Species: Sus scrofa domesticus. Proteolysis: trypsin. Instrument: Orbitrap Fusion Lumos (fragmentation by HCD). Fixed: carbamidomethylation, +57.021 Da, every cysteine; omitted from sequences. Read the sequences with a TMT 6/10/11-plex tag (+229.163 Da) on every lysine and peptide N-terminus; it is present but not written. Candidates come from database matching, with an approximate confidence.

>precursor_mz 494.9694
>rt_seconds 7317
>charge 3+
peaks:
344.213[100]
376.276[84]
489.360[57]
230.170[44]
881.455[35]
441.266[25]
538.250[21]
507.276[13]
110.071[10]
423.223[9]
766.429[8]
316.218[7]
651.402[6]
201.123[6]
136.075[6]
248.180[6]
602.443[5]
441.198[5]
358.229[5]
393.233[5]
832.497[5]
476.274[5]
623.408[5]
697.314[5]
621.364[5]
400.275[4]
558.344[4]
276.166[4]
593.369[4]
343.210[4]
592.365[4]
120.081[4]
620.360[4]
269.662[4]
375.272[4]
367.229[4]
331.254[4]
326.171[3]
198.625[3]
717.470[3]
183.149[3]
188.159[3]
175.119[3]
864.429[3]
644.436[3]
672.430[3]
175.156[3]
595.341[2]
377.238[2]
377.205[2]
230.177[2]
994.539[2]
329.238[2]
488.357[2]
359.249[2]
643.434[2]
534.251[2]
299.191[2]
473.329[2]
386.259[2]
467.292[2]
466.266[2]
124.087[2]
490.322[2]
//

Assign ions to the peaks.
[(376.276, "y1"), (489.360, "y2"), (602.443, "y3"), (717.470, "y4"), (832.497, "y5"), (344.213, "b1"), (441.266, "b2"), (651.402, "b4"), (766.429, "b5"), (881.455, "b6"), (994.539, "b7"), (359.249, "y1-NH3"), (864.429, "b6-NH3"), (316.218, "a1"), (623.408, "a4"), (326.171, "int PID"), (423.223, "int PPID"), (441.198, "int PIDD"), (538.250, "int PPIDD"), (230.170, "whole tag")]

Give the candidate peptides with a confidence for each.
NPPIDDLIK
Certainty: 0.99

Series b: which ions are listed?
b1, b2, b4, b5, b6 and b7.

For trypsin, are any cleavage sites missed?
Count: 0.

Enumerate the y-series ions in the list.
y1, y2, y3, y4 and y5.